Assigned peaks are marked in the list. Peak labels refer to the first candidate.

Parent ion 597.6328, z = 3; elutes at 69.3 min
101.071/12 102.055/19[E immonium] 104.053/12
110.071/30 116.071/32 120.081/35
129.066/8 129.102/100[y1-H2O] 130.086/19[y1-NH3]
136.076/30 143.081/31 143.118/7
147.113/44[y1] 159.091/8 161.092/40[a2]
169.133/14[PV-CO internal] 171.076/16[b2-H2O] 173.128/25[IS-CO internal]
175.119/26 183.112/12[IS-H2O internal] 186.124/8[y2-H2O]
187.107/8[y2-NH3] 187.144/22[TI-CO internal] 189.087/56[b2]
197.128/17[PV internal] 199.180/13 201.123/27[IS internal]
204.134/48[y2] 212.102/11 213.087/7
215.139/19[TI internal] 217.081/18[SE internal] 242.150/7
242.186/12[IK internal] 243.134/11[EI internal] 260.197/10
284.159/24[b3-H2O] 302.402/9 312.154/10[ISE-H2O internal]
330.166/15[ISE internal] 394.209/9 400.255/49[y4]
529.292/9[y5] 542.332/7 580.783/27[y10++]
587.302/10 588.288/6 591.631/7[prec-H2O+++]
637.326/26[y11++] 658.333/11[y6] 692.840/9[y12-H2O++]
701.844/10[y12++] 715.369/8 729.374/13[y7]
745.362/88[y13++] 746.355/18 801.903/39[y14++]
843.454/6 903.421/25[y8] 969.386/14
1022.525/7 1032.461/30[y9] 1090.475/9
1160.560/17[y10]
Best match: STISEIKEC[+71.0371]AEEPVGK
Posterior probability: 90%
Mods: propionamide on C9; Elemental formula: C75H127N19O29S; Bonds covered: 13 of 15; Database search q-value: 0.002; Stretches of unproven order: S1-T2, P13-V14

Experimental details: Organisms in this study: Mus musculus and Rattus norvegicus. The sample: material: brain membrane fraction; treatment: none (input membranes); method: Q Exactive HF-X, HCD top25. The sample was digested using trypsin. The data were collected using HCD fragmentation.